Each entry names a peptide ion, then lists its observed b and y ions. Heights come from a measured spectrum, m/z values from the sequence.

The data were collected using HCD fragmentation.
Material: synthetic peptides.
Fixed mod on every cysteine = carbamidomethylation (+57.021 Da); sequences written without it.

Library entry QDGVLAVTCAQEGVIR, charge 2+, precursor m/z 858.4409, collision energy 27
175.119  6 (y_1+)
244.093  7 (b_2+)
288.203  5 (y_2+)
301.114  13 (b_3+)
400.183  26 (b_4+)
444.293  9 (y_4+)
513.267  9 (b_5+)
573.336  9 (y_5+)
584.304  9 (b_6+)
683.372  8 (b_7+)
701.394  8 (y_6+)
772.431  10 (y_7+)
932.462  27 (y_8+)
1033.510  100 (y_9+)
1132.578  65 (y_10+)
1203.615  73 (y_11+)
1316.699  61 (y_12+)
1415.767  6 (y_13+)
1472.789  8 (y_14+)

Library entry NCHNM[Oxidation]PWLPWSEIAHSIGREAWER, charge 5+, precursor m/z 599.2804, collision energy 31
175.119  7 (y_1+)
275.081  2 (b_2+)
337.113  10 (b_5++)
385.639  4 (b_6++)
412.140  2 (b_3+)
414.211  6 (y_10+++)
437.890  2 (y_11+++)
475.585  2 (y_12+++)
478.679  16 (b_7++)
508.767  2 (y_8++)
526.183  6 (b_4+)
535.221  11 (b_8++)
547.609  9 (y_14+++)
552.283  10 (y_9++)
609.636  13 (y_15+++)
620.813  13 (y_10++)
641.987  100 (y_16+++)
656.331  18 (y_11++)
673.218  23 (b_5+)
679.682  12 (y_17+++)
712.873  16 (y_12++)
777.395  16 (y_13++)
820.911  93 (y_14++)
913.950  38 (y_15++)
956.350  7 (b_7+)
962.477  8 (y_16++)
1069.434  4 (b_8+)

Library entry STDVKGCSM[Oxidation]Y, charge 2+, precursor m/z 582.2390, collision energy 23
182.081  42 (y_1+)
189.087  54 (b_2+)
304.114  28 (b_3+)
329.117  23 (y_2+)
403.182  35 (b_4+)
416.149  19 (y_3+)
418.184  7 (b_8++)
488.199  8 (y_8++)
491.702  58 (b_9++)
531.277  7 (b_5+)
538.723  10 (y_9++)
576.179  4 (y_4+)
588.299  3 (b_6+)
633.201  27 (y_5+)
748.329  25 (b_7+)
761.296  50 (y_6+)
835.361  29 (b_8+)
860.364  25 (y_7+)
975.391  100 (y_8+)
982.397  60 (b_9+)
1076.439  2 (y_9+)

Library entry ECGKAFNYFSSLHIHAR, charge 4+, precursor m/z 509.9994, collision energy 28
175.119  6 (y_1+)
246.156  6 (y_2+)
248.653  1 (y_4++)
290.081  2 (b_2+)
307.507  1 (y_8+++)
317.183  16 (y_5++)
356.530  3 (y_9+++)
373.725  7 (y_6++)
383.215  18 (y_3+)
410.884  2 (y_10+++)
417.241  15 (y_7++)
460.757  100 (y_8++)
496.299  18 (y_4+)
534.291  65 (y_9++)
564.299  3 (y_14+++)
583.306  20 (y_15+++)
615.823  27 (y_10++)
633.358  16 (y_5+)
636.649  9 (y_16+++)
672.844  10 (y_11++)
746.378  4 (y_12++)
781.897  7 (y_13++)
807.345  2 (b_7+)
833.474  4 (y_7+)
920.506  6 (y_8+)
970.409  1 (b_8+)
1067.574  1 (y_9+)

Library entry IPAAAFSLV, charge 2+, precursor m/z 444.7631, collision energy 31
118.086  100 (y_1+)
211.144  16 (b_2+)
231.170  16 (y_2+)
282.181  14 (b_3+)
353.218  27 (b_4+)
424.255  40 (b_5+)
571.324  23 (b_6+)
658.356  24 (b_7+)